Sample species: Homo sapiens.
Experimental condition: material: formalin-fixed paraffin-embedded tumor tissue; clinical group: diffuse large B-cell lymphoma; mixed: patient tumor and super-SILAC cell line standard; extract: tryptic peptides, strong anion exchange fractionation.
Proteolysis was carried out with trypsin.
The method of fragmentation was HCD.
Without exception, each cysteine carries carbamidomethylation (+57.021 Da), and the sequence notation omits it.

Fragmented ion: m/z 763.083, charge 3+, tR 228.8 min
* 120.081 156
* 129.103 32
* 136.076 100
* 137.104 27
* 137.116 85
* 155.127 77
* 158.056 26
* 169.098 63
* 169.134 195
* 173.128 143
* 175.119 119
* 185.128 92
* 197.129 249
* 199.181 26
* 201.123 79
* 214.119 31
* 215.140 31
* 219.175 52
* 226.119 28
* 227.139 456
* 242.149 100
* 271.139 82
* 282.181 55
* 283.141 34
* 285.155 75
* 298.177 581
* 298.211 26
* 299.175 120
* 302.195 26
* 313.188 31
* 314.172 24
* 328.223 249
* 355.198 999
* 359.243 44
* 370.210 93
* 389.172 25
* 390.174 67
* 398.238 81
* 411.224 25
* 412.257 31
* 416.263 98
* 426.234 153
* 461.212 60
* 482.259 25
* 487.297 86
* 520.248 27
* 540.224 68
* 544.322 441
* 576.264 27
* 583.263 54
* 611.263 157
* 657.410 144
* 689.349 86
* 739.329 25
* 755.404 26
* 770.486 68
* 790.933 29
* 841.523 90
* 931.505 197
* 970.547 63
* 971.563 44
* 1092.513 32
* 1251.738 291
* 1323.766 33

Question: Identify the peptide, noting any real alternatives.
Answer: [Acetyl]-ALAGAPAGGPCAPALEALLGAGALR
Est. probability: 0.99

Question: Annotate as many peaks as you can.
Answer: 175.119: y1 +R, 359.243: y3 +AL, 416.263: y4 +G, 487.297: y5 +A, 544.322: y6 +G, 657.410: y7 +L, 770.486: y8 +L, 841.523: y9 +A, 1251.738: y13, 931.505: y20 2+, 227.139: b2 +[Acetyl]-AL, 298.177: b3 +A, 355.198: b4 +G, 426.234: b5 +A, 398.238: a5, 169.098: int(AP), 185.128: int(LA), 226.119: int(GAP), 242.149: int(LAG), 282.181: int(PAL), 283.141: int(PAGG), 298.211: int(ALL), 313.188: int(LAGA), 314.172: int(ALE), 411.224: int(PALE), 482.259: int(PALEA), 540.224: int(PAGGPC)

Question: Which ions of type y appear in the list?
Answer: y1, y3, y4, y5, y6, y7, y8, y9, y13 and y20.

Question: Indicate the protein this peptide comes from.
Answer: Transcription factor E2F1 (E2F1, Q01094), residues 2 to 26.